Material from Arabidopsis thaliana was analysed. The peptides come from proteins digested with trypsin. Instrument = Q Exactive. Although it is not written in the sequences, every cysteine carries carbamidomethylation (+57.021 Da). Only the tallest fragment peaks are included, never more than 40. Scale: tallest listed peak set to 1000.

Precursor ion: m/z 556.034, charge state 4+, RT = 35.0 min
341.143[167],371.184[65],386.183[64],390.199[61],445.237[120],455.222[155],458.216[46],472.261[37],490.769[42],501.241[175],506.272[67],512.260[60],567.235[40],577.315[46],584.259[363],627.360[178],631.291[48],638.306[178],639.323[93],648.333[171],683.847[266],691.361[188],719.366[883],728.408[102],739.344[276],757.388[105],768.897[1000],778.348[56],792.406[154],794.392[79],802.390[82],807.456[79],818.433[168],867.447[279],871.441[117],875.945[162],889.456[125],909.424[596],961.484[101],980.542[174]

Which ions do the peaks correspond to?
y5 = 501.24 | y6 +H = 638.31 | y7 +T = 739.34 | y8 +K = 867.45 | y9 +L = 980.54 | y9++ = 490.77 | y11++ +EW = 648.33 | y12++ +A = 683.85 | y13++ +A = 719.37 | y14++ +V = 768.90 | y15++ +V = 818.43 | y16++ +D = 875.95 | y18++ +GN = 961.48 | b15++ = 792.41 | b17++ +HG = 889.46 | y11-H2O++ = 639.32 | b10-NH3 = 909.42

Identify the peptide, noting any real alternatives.
* DALGNDVVAAEWLKTHGPGDR, probability 99%

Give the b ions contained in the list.
b15 and b17.